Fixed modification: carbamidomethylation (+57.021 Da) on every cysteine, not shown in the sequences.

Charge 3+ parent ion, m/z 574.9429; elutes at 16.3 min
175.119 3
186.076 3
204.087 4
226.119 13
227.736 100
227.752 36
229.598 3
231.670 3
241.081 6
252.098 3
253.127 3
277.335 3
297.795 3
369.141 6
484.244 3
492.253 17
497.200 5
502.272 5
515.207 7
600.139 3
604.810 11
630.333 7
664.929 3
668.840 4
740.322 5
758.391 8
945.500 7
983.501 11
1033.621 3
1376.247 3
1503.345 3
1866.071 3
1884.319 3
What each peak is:
175.119: y1 +R
502.272: y4 +QAQ
630.333: y5 +Q
758.391: y6 +Q
983.501: y8 +PQ
492.253: y8^2+
604.810: y10^2+ +PQ
668.840: y11^2+ +Q
515.207: b4
740.322: b6 +PQ
241.081: b2-18
369.141: b3-18
497.200: b4-18
Proposed peptide: EEQQPQPQQQQAQR
Match probability: 0.99
PTMs: none | Chemical formula: C69H111N25O27 | Theoretical neutral mass: 1721.8081 Da | Error: -0.7 ppm | Intensity explained: 32% | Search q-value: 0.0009 | Neutral mass: 1721.807 Da | Residues the ladder does not order: E1-Q3, P5-Q6, P7-Q8, Q11-Q13

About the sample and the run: Proteolytic enzyme: trypsin. Frag. method: HCD.